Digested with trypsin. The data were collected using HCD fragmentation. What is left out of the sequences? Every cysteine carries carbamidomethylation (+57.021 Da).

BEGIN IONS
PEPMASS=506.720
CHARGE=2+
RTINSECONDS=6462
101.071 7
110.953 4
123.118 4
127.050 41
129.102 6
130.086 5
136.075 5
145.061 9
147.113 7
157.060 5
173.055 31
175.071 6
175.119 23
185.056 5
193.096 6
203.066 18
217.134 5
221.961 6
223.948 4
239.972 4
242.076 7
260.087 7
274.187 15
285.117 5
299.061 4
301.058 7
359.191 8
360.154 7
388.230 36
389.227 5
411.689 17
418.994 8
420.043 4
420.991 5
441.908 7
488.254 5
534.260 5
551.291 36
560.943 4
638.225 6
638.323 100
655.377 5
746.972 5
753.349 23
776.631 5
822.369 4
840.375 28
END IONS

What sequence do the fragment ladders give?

The precursor at m/z 506.720, charge 2+, has a neutral mass of 1011.425 Da.

Reading the y ions from the C-terminus, with water plus a proton (19.018) as the start:
y1 175.119: +156.101 = R
y2 274.187: +99.068 = V
y3 388.230: +114.043 = N
y4 551.291: +163.061 = Y
y5 638.323: +87.032 = S
y6 753.349: +115.026 = a gap consistent with D
y7 840.375: +87.026 = S
Interval from the last y ion to the full peptide (MH+): 172.06 = perhaps D + G (order unknown)

b fragments, read from the N-terminus, starting with one proton (1.007):
b2 173.055: +172.048 = perhaps D + G (order unknown)
b3 260.087: +87.032 = S

So far the sequence reads <172.048>S<115.026>SYNVR, with masses in place of the unread parts.

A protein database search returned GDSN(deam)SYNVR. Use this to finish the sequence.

Gap 172.048 -> GD (172.048)
Gap 115.026 -> N(deam) (115.027)
Calculated mass 1011.426 Da; observed 1011.425 Da.

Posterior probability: 99%
Fragment assignments:
y1: 175.119
y2: 274.187
y3: 388.230
y4: 551.291
y5: 638.323
y6: 753.349
y7: 840.375
b2: 173.055
b3: 260.087
y4-NH3: 534.260
y7-H2O: 822.369
y7-H2O(2+): 411.689
b3-H2O: 242.076
a2: 145.061
int(DS-CO): 175.071
int(DS-H2O): 185.056
int(DS): 203.066
imm. Y: 136.075